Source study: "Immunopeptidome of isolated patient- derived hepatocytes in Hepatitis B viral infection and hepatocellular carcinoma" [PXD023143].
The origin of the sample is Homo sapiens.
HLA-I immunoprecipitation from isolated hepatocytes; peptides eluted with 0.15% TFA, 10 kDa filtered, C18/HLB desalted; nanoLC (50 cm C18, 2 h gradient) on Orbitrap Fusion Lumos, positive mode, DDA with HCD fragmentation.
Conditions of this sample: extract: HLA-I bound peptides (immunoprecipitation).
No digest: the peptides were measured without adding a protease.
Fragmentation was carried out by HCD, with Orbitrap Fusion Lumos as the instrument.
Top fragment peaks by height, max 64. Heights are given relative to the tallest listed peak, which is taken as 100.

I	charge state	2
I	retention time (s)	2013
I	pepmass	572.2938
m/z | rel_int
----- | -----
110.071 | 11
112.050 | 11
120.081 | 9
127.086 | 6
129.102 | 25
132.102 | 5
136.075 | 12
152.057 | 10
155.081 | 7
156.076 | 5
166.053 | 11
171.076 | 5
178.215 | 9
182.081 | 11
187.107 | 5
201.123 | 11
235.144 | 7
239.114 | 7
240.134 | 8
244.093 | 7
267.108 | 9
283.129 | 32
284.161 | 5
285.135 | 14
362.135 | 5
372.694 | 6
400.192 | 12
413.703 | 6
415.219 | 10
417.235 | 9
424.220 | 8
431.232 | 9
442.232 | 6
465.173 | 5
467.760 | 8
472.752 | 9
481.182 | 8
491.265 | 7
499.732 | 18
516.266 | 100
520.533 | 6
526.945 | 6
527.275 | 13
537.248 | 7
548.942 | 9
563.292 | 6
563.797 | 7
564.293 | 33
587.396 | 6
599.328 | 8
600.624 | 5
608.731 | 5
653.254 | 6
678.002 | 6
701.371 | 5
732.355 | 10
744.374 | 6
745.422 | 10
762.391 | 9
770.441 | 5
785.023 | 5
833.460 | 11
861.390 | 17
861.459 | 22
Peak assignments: y1 +Y at 182.081 | y2 +T at 283.129 | y6++ at 372.694 | b2 +NE at 244.093 | b3 +R at 400.192 | b5 +AK at 599.328 | b6 +Y at 762.391 | b7 +V at 861.459 | b7++ at 431.232 | y7-NH3++ at 442.232 | b6-H2O at 744.374 | b8-H2O++ at 472.752 | a7 at 833.460 | precursor-H2O++ at 563.292 | imm Y at 136.075 | precursor-H2O++ isotope at 563.797
Assignment: NERAKYVTY
Chance of being right: 99%
Theoretical neutral mass: 1142.5720 Da | Explained intensity: 25% | Source protein: Kelch repeat and BTB domain-containing protein 2 (KBTBD2, Q8IY47) | Protein's organism: Homo sapiens | Measured neutral mass: 1142.573 Da | Order not fixed by the main ion series: N1-E2, A4-K5